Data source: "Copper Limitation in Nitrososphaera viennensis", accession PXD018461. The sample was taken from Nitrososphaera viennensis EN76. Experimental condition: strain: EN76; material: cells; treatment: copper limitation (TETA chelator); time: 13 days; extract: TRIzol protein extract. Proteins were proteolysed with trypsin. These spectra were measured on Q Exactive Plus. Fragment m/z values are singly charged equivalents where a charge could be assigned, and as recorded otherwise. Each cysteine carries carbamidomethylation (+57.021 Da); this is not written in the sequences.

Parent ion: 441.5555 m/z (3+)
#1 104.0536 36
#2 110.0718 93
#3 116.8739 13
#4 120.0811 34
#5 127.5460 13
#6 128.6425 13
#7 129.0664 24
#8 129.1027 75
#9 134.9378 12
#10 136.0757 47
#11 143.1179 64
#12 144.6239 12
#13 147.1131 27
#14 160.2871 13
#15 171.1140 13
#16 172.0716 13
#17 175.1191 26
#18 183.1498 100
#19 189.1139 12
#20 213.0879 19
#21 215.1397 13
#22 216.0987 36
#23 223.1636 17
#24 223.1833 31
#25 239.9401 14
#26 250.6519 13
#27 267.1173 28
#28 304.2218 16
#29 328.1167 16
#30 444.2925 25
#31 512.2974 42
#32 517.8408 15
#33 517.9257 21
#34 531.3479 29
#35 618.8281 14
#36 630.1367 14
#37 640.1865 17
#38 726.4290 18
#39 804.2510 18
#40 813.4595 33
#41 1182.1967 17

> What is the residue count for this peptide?
Its length is 11 residues.

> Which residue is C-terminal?
R, that is, arginine.

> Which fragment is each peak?
* 104.0536 = Imm-M
* 110.0718 = Imm-H
* 136.0757 = Imm-Y
* 175.1191 = y1
* 216.0987 = b2
* 512.2974 = y4
* 726.4290 = y6
* 813.4595 = y7

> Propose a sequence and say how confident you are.
TNYMSTISHLR
Estimated probability: 99%

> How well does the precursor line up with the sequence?
The computed m/z is 441.5556; the error is therefore -0.2 ppm.

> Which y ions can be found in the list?
y1, y4, y6 and y7.